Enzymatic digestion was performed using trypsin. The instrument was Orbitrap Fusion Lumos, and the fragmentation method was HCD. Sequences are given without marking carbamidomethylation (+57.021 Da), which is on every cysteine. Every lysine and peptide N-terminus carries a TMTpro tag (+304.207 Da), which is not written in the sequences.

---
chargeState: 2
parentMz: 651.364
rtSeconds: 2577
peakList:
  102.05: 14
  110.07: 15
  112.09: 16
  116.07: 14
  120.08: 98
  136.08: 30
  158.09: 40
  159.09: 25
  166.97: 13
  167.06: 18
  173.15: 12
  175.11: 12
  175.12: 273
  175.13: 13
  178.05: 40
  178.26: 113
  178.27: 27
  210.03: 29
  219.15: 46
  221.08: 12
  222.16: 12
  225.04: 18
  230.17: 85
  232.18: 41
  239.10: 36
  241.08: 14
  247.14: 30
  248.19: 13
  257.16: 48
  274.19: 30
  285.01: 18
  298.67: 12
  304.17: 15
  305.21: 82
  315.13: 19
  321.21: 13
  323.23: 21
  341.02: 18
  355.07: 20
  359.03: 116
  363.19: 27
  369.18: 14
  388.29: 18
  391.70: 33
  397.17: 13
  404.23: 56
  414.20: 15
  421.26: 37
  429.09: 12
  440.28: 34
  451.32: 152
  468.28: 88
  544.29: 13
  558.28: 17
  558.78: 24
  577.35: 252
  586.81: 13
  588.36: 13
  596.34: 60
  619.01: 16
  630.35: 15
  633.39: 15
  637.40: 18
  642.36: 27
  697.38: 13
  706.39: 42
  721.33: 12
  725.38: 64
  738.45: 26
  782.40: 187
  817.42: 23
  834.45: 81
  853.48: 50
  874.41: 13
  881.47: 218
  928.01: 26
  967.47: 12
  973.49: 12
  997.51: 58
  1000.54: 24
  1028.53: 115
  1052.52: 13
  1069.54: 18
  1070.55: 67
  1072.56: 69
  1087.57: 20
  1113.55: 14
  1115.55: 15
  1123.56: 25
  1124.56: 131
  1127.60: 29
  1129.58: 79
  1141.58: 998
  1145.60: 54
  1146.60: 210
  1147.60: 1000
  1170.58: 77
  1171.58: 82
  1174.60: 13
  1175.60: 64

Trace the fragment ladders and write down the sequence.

The 2+ precursor at m/z 651.364 corresponds to a neutral mass of 1300.713 Da.

y series from the C-terminal end, starting value H2O + H+ (19.018):
y1 175.12: +156.10 = R
y2 274.19: +99.07 = V
y3 421.26: +147.07 = F
y? 577.35: +156.09 = possibly R, or G + V
y? 706.39: +129.04 = E
y? 834.45: +128.06 = Q
MH+ exceeds the last y ion by 467.27, corresponding to Y with the terminal +304.21

Beginning at a proton (1.007), read the b ions from the N-terminus:
b1 468.28: +467.27 = Y with the terminal +304.21
b2 596.34: +128.06 = Q
b3 725.38: +129.04 = E
b4 782.40: +57.02 = G
b5 881.47: +99.07 = V
b6 1028.53: +147.06 = F
Subtract the last b ion from the whole peptide (MH+, less water): 255.18 = possibly R + V

The peptide assignment is YQEGVFVR, for which the calculated mass is 1300.710 Da.

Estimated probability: 99%
Peaks accounted for: y1 at 175.12, y5 at 577.35, b5 at 881.47, b4 at 782.40, b6 at 1028.53, imm F at 120.08, b1 at 468.28, tag ion at 305.21, y7 at 834.45, b3 at 725.38, b2 at 596.34, y3-NH3 at 404.23, a5 at 853.48, y2-NH3 at 257.16, y6 at 706.39, y1-NH3 at 158.09, y3 at 421.26, a1 at 440.28, imm Y at 136.08, y2 at 274.19, prec-H2O++ at 642.36, a6 at 1000.54, y7-NH3 at 817.42, internal QEG at 315.13, imm R-NH3 at 112.09, internal GVF at 304.17, internal QEGV at 414.20, imm E at 102.05, a3 at 697.38